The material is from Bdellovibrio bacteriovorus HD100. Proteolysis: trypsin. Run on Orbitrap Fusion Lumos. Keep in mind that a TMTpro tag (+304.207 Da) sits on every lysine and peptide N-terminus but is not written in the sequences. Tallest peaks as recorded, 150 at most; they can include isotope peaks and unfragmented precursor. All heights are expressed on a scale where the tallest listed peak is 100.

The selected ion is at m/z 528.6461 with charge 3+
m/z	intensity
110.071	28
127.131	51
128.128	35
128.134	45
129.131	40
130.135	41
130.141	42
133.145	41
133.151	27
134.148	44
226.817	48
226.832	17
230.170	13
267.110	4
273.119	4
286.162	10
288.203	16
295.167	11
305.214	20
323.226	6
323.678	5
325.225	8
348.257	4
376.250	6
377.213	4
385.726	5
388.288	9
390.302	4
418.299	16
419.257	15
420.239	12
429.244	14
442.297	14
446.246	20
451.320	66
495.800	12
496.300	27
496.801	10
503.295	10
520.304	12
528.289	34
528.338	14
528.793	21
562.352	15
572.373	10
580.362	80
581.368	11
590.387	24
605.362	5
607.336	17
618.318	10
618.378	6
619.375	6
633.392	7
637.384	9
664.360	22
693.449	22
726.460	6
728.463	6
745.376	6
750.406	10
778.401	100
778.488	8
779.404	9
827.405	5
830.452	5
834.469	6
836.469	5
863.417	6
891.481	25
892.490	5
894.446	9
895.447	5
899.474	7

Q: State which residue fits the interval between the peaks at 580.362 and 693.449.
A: For a gap of 113.087, the match is leucine or isoleucine (L/I), with residue mass 113.084.

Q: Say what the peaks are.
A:
* 451.32 = y1
* 580.36 = y2
* 693.45 = y3
* 419.26 = b1
* 520.30 = b2
* 607.34 = b3
* 664.36 = b4
* 778.40 = b5
* 891.48 = b6
* 562.35 = y2-18
* 750.41 = a5
* 305.21 = cleaved tag
* 127.13 = tag reporter
* 128.13 = tag reporter
* 128.13 = tag reporter
* 129.13 = tag reporter
* 130.14 = tag reporter
* 130.14 = tag reporter
* 133.15 = tag reporter
* 133.15 = tag reporter
* 134.15 = tag reporter
* 581.37 = y2 M+1
* 779.40 = b5 M+1
* 892.49 = b6 M+1

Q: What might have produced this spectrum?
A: NTSGNLIEK
Confidence in the match: confident
Next best: none

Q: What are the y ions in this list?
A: y1, y2 and y3.